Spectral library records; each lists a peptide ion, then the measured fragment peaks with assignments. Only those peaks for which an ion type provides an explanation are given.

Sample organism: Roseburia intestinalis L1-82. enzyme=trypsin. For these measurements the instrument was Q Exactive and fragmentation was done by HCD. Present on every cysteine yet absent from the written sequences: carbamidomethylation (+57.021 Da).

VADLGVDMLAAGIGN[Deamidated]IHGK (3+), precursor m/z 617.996
129.102 35 y1-H2O
130.086 9 y1-NH3
143.118 61 a2
147.113 17 y1
171.113 50 b2
185.128 10 int LA
187.071 13 int AD
195.088 10 int HG
201.123 39 int DL-CO
204.134 21 y2
219.080 8 int DM-CO
229.118 30 int DL
242.149 13 int AGI
247.074 11 int DM
272.124 23 int GVD
286.139 100 b3
300.155 17 int ADL
341.193 54 y3
343.161 8 int GIGN[Deamidated]
357.176 8 int ADLG
360.158 8 int DML
381.213 18 b4-H2O
385.208 16 int DLGV
454.277 21 y4
456.245 9 b5
626.324 31 y6
670.340 8 b7
796.431 41 y8
867.468 35 y9
938.506 44 y10
1051.595 17 y11
1297.658 13 y13
Confidence in the match: 0.95